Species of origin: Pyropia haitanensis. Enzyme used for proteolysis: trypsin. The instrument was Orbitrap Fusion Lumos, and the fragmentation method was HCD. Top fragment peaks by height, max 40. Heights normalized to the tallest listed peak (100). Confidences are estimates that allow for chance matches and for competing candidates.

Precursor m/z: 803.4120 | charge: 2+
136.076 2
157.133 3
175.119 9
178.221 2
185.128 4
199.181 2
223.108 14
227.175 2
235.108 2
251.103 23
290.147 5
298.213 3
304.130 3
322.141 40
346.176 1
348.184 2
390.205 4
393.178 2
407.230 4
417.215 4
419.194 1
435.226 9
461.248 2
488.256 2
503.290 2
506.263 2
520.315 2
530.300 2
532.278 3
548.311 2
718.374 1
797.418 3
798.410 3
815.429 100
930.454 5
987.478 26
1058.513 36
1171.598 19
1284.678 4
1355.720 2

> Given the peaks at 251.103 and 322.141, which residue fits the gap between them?
The residue matching the gap of 71.038 is alanine (A), residue mass 71.037.

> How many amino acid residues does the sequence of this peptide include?
Its length is 15 residues.

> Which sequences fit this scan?
SYALLAGDPSVLEDR
Confidence in the match: 99%

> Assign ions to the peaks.
y1 +R (175.119), y2 +D (290.147), y3 +E (419.194), y4 +L (532.278), y6 +SV (718.374), y7 +P (815.429), y8 +D (930.454), y9 +G (987.478), y10 +A (1058.513), y11 +L (1171.598), y12 +L (1284.678), y13 +A (1355.720), b2 +SY (251.103), b3 +A (322.141), b4 +L (435.226), b5 +L (548.311), y7-H2O (797.418), y7-NH3 (798.410), b3-H2O (304.130), b4-H2O (417.215), b5-H2O (530.300), a2 (223.108), a4 (407.230), a5 (520.315), AL-CO internal (157.133), AL internal (185.128), LL-CO internal (199.181), LL internal (227.175), YA internal (235.108), ALL internal (298.213), imm. Y (136.076)

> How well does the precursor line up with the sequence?
The mass error is +3.0 ppm, as the calculated m/z is 803.4096.

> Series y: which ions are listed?
y1, y2, y3, y4, y6, y7, y8, y9, y10, y11, y12 and y13.

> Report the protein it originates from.
R-phycoerythrin beta chain (cpeB, P68940, Pyropia yezoensis), residues 94 to 108; it is shared, with other genes numbering 1.

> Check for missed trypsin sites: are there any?
No, none.